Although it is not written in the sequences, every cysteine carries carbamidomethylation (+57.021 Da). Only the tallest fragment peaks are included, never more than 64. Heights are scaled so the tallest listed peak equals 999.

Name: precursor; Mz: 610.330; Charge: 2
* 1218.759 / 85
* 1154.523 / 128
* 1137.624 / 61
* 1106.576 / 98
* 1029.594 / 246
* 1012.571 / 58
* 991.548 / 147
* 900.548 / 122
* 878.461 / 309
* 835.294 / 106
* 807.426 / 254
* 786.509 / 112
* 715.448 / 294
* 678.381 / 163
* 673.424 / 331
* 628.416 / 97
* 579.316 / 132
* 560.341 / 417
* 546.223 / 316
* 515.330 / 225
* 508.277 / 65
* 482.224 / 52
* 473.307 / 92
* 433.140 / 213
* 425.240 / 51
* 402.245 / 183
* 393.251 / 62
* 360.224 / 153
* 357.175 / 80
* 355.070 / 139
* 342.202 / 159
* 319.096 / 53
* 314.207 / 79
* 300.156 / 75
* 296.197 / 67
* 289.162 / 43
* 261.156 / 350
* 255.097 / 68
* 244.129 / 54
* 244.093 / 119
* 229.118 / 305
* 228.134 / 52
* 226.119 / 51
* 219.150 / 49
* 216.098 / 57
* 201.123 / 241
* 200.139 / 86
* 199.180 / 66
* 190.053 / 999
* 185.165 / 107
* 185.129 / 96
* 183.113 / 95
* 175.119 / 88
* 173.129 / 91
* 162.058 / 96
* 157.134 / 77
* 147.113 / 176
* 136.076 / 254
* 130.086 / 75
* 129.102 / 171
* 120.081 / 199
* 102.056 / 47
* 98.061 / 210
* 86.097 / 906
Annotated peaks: 147.113 [y1], 393.251 [y3], 508.277 [y4], 579.316 [y5], 678.381 [y6], 807.426 [y7], 878.461 [y8], 991.548 [y9], 1106.576 [y10], 229.118 [b2], 342.202 [b3], 129.102 [y1-H2O], 130.086 [y1-NH3], 201.123 [a2], 314.207 [a3], 300.156 [int(DLA)], 86.097 [imm L/I], 102.056 [imm E], 120.081 [imm F]
Peptide: LDLAEVADFVK - 99%
Theoretical neutral mass: 1218.6496 Da
Backbone bonds with an ion: 9 of 10
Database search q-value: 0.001
Observed mass: 1218.645 Da
Stretches of unproven order: F9-V10

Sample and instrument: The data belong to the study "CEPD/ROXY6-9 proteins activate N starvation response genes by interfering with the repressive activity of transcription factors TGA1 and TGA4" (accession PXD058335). The material is from Arabidopsis thaliana. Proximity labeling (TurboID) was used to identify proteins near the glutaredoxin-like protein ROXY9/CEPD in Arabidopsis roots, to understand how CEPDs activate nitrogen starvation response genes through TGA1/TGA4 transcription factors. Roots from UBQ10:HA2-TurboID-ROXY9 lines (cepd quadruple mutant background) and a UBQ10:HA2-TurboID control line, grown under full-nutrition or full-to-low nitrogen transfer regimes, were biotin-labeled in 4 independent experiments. Recorded for this sample: strain: Col-0; material: root; treatment: biotin 150 µM, 1 h; extract: streptavidin pull-down of biotinylated proteins. Proteins were cut into peptides with trypsin. Instrument = Q Exactive HF. Note that fragments of known charge are reported as if singly charged.